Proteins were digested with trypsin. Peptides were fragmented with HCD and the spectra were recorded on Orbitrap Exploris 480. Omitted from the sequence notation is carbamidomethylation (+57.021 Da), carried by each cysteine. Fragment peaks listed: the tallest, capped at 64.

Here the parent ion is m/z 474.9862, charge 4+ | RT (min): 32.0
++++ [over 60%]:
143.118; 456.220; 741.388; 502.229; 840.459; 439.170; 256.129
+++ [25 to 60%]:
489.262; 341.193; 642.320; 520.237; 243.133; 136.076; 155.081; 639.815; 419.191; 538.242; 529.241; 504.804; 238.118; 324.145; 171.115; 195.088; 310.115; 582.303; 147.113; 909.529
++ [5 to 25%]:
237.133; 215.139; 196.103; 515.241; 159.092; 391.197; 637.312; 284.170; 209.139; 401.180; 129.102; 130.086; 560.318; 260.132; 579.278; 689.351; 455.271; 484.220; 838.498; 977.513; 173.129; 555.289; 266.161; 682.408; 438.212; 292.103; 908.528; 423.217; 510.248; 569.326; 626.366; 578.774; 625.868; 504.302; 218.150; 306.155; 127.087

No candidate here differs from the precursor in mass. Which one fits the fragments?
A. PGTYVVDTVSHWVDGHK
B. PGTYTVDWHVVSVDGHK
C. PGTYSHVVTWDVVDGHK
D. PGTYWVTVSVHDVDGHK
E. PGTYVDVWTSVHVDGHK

Choice B, PGTYTVDWHVVSVDGHK. Matching the b and y ions to the spectrum gives 9 for A, 19 for B, 8 for C, 8 for D and 8 for E.

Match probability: 99%
Ion assignments: 147.113 is y1, 284.170 is y2, 341.193 is y3, 456.220 is y4, 555.289 is y5, 642.320 is y6, 741.388 is y7, 840.459 is y8, 977.513 is y9, 489.262 is y9^2, 582.303 is y10^2, 639.815 is y11^2, 689.351 is y12^2, 155.081 is b2, 256.129 is b3, 419.191 is b4, 520.237 is b5, 529.241 is b9^2, 578.774 is b10^2, 129.102 is y1-H2O, 130.086 is y1-NH3, 266.161 is y2-H2O, 438.212 is y4-H2O, 238.118 is b3-H2O, 401.180 is b4-H2O, 502.229 is b5-H2O, 127.087 is a2, 391.197 is a4, 195.088 is internal GH, 209.139 is internal HV-CO, 237.133 is internal HV, 310.115 is internal DGH, 324.145 is internal WH, 423.217 is internal WHV, 439.170 is internal DWH, 538.242 is internal VDWH, 136.076 is immonium Y, 159.092 is immonium W, 579.278 is b10^2 13C